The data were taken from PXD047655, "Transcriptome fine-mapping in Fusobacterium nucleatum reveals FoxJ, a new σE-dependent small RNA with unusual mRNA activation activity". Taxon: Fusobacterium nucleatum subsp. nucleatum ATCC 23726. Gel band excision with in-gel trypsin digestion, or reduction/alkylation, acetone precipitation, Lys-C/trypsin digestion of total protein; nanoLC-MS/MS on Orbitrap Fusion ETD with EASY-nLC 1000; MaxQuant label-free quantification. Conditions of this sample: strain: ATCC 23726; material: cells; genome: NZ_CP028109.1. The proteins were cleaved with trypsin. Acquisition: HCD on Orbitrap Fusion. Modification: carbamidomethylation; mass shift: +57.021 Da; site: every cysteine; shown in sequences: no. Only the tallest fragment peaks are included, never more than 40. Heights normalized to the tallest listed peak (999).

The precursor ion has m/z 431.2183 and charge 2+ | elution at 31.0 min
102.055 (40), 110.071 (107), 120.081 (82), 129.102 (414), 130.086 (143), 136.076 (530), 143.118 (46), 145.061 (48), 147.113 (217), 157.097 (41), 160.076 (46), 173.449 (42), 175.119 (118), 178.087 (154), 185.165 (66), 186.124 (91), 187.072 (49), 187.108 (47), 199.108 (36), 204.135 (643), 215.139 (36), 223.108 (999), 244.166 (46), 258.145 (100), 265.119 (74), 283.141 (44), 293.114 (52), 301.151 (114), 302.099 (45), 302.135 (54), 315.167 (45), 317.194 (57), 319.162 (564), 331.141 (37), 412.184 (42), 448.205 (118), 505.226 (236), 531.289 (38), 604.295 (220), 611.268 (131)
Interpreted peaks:
147.11: y1 +K
204.14: y2 +G
319.16: y3 +D
448.21: y4 +E
505.23: y5 +G
604.30: y6 +V
145.06: b2 +SG
258.15: b3 +I
129.10: y1-H2O
130.09: y1-NH3
186.12: y2-H2O
187.11: y2-NH3
301.15: y3-H2O
302.14: y3-NH3
157.10: internal VG
187.07: internal GE
302.10: internal GED
102.06: imm E
Peptide matches:
1. SGIVGEDGK: 99%
Formula: C35H60N10O15
Error: -2.2 ppm
Explained intensity: 53%
Bonds covered: 7 of 8
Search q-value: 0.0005
From protein: 1-deoxy-D-xylulose-5-phosphate synthase (dxs, Q8R639)
Species: Fusobacterium nucleatum
Neutral mass: 860.422 Da
Order not shown by the fragments: S1-G2